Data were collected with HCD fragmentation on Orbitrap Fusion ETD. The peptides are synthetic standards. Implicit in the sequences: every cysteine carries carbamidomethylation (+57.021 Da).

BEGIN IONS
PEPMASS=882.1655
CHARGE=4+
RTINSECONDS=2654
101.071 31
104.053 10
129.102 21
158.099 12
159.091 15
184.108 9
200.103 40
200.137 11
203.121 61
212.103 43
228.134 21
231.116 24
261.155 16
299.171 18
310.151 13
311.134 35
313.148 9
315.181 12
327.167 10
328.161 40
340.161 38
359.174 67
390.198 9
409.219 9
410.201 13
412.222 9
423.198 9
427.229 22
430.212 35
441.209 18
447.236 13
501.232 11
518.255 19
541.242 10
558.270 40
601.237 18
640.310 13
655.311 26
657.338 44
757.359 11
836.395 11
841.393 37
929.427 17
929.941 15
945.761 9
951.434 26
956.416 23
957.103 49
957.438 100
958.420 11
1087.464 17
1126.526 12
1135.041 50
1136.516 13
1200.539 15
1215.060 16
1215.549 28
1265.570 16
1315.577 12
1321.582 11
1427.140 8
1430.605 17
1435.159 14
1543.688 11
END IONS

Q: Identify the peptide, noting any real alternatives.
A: MVQAQVPNQTCPNTVWKIDDLMDWHQENK
How sure: near certain, 99%

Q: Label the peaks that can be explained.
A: 101.07 (imm. Q) | 104.05 (imm. M) | 129.10 (y(1)-H2O) | 159.09 (imm. W) | 184.11 (internal PN-CO) | 200.10 (internal QA) | 200.14 (internal VQ-CO) | 203.12 (a(2)) | 212.10 (internal PN) | 228.13 (internal VQ) | 231.12 (b(2)) | 261.16 (y(2)) | 299.17 (internal VQA) | 313.15 (internal PNT) | 315.18 (internal WK) | 328.16 (y(5)++) | 340.16 (internal PNQ) | 359.17 (b(3)) | 390.20 (y(3)) | 412.22 (internal PNTV) | 427.23 (internal VQAQ) | 430.21 (b(4)) | 441.21 (internal PNQT) | 501.23 (y(4)-NH3) | 518.26 (y(4)) | 541.24 (b(5)-NH3) | 558.27 (b(5)) | 601.24 (internal PNQTC) | 640.31 (b(6)-NH3) | 655.31 (y(5)) | 657.34 (b(6)) | 836.40 (y(13)++) | 841.39 (y(6)) | 929.43 (y(14)++) | 929.94 (y(14)++ iso1) | 956.42 (y(7)) | 957.10 (y(23)+++) | 957.44 (y(23)+++ iso1) | 1087.46 (y(8)) | 1126.53 (y(18)-NH3++) | 1135.04 (y(18)++) | 1200.54 (y(9)) | 1215.06 (y(19)++) | 1215.55 (y(19)++ iso1) | 1265.57 (y(20)++) | 1315.58 (y(10)) | 1427.14 (b(24)-H2O++) | 1430.61 (y(11)) | 1435.16 (y(23)++) | 1543.69 (y(12))

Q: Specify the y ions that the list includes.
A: y2, y3, y4, y5, y6, y7, y8, y9, y10, y11, y12, y13, y14, y18, y19, y20 and y23.

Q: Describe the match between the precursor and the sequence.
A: m/z (calc) = 882.1642; error = +1.5 ppm.